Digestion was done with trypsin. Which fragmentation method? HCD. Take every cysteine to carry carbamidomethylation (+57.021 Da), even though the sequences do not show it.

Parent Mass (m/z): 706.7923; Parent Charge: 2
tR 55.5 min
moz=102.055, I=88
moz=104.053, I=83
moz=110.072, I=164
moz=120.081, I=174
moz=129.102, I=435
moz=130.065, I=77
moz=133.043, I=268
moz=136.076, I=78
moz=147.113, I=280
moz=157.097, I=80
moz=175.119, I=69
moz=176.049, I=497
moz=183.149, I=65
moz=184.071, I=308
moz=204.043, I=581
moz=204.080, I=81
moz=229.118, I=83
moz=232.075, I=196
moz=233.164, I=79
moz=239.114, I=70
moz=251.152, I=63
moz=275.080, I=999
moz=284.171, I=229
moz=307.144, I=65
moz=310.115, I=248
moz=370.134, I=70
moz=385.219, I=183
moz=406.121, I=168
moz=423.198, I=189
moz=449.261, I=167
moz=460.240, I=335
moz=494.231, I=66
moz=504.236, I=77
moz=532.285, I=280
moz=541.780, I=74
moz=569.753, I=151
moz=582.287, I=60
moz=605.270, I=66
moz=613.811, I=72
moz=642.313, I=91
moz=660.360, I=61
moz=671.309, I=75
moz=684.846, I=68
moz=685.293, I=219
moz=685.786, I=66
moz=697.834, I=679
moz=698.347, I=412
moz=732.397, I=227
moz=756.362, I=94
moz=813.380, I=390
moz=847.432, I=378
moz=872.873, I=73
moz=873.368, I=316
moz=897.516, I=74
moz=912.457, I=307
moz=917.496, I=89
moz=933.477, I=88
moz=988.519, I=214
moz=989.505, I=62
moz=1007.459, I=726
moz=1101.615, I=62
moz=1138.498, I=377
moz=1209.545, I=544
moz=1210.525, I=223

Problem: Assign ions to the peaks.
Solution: immonium M = 104.053; immonium H = 110.072; immonium F = 120.081; y1-18 = 129.102; immonium C(cam) = 133.043; y1 = 147.113; a1 = 176.049; b1 = 204.043; TH internal = 239.114; b2 = 275.080; y2 = 284.171; y3 = 385.219; b3 = 406.121; y8(2+) = 504.236; y4 = 532.285; y9(2+) = 569.753; y10(2+) = 605.270; y6 = 732.397; y7 = 847.432; y8 = 1007.459; y9 = 1138.498; y10 = 1209.545

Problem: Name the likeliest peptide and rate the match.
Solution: (+43.01)-CAMCDTVFTHK
P(correct): 0.99
Other candidates: none close